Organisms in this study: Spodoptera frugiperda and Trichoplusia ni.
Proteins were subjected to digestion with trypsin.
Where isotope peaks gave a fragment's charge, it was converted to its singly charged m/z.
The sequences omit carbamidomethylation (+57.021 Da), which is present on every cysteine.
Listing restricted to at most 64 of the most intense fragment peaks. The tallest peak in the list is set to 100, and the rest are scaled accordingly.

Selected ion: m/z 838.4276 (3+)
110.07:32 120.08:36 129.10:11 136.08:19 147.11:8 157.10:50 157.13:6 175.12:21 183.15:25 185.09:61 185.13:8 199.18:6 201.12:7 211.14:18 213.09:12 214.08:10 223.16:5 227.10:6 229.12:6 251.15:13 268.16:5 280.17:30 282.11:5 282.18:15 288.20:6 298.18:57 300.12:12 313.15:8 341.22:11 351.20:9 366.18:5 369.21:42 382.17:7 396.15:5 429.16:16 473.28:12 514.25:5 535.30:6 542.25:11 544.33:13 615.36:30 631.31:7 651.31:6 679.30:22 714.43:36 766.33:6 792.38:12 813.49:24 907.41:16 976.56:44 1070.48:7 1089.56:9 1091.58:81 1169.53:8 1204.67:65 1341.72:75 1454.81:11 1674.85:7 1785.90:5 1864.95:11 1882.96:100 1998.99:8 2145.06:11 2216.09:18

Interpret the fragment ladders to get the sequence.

The precursor sits at m/z 838.4276 with charge 3+, so the neutral mass is 2512.261 Da.

y series, read from the C-terminus, beginning at water plus a proton (19.018):
y1 175.12: +156.10 = R
y2 288.20: +113.08 = L/I
y4 473.28: +185.08 = possibly A + N, or G + Q (order not shown)
y6 615.36: +142.08 = perhaps A + A
y7 714.43: +99.07 = V
y8 813.49: +99.06 = V
y9 976.56: +163.07 = Y
y10 1091.58: +115.02 = D
y11 1204.67: +113.09 = L/I
y12 1341.72: +137.05 = H
y13 1454.81: +113.09 = L/I
y 1785.90: +331.09 = a gap (residues unknown)
y 1882.96: +97.06 = P
y 2145.06: +262.10 = possibly D + F, or M + M (order not shown)
y 2216.09: +71.03 = A
Between the last y ion and the whole peptide (MH+): 297.18 = a gap (residues unknown)

b-ion ladder, read starting at the N-terminus, from a single proton (1.007):
b2 185.09: +184.08 = possibly P + S (order not shown)
b3 298.18: +113.09 = L/I
b4 369.21: +71.03 = A
b6 631.31: +262.10 = possibly D + F, or M + M (order not shown)

The steps fix [184.08]LA[262.10]P[331.09]LHLDYVV[142.08][185.08]LR, where a mass stands for residues that they leave open. L is written for L/I.

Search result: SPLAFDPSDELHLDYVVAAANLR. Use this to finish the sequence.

184.08 Da is SP, whose residues add up to 184.085.
262.10 Da is FD, whose residues add up to 262.095.
331.09 Da is SDE, whose residues add up to 331.102.
142.08 Da is AA, whose residues add up to 142.074.
185.08 Da is AN, whose residues add up to 185.080.
Peptide mass: 2512.260 Da (calculated).

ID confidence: very high
Assigned peaks: 110.07: immonium H, 120.08: immonium F, 136.08: immonium Y, 157.10: a2, 157.13: int LA-CO, 175.12: y1, 183.15: int PL-CO, 185.09: b2, 185.13: int LA, 201.12: int LD-CO, 211.14: int PL, 213.09: int DP, 223.16: int LH-CO, 229.12: int LD, 251.15: int LH, 280.17: b3-H2O, 282.11: int DPS-H2O, 282.18: int PLA, 288.20: y2, 298.18: b3, 300.12: int DPS, 341.22: a4, 351.20: b4-H2O, 366.18: int HLD, 369.21: b4, 429.16: int PSDE, 473.28: y4, 542.25: int PSDEL, 615.36: y6, 631.31: b6, 679.30: int PSDELH, 714.43: y7, 813.49: y8, 976.56: y9, 1091.58: y10, 1204.67: y11, 1341.72: y12, 1454.81: y13, 1785.90: y16, 1864.95: y17-H2O, 1882.96: y17, 2145.06: y19, 2216.09: y20